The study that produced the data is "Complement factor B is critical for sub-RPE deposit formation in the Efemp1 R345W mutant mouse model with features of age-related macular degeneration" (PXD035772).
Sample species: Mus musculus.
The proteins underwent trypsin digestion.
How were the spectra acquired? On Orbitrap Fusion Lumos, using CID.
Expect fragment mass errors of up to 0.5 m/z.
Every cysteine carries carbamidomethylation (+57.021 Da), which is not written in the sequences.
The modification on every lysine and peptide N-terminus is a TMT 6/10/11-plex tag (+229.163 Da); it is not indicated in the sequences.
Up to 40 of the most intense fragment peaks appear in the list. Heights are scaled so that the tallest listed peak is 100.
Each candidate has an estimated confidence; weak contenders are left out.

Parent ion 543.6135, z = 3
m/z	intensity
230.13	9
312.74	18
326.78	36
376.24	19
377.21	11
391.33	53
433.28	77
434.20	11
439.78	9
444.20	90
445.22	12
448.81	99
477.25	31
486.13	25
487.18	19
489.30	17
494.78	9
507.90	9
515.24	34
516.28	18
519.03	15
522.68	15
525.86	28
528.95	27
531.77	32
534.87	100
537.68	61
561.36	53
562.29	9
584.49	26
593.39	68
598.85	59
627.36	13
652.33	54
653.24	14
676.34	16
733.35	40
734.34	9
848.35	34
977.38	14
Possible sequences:
- VDAHEN(+0.98)GDQGK (99%)
Monoisotopic mass: 1627.8208 Da; Error: -1.3 ppm; Intensity explained: 82%; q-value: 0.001; Protein: Chloride intracellular channel protein 6 (Clic6, Q8BHB9); Position in protein: 262-272; Taxon: Mus musculus
Interpreted peaks: b4^2 (326.78); y1 (376.24); b5^2 (391.33); y2 (433.28); y2 M+1 (434.20); b6-H2O^2 (439.78); b2 (444.20); b2 M+1 (445.22); b6^2 (448.81); b7^2 (477.25); y7^2 (489.30); b3 (515.24); b8-H2O^2 (525.86); b8^2 (534.87); precursor-H2O^3 (537.68); y3 (561.36); y3 M+1 (562.29); y9^2 (593.39); b9^2 (598.85); b10^2 (627.36); b4 (652.33); b4 M+1 (653.24); y4 (676.34); y5 (733.35); y5 M+1 (734.34); y6 (848.35); y7 (977.38)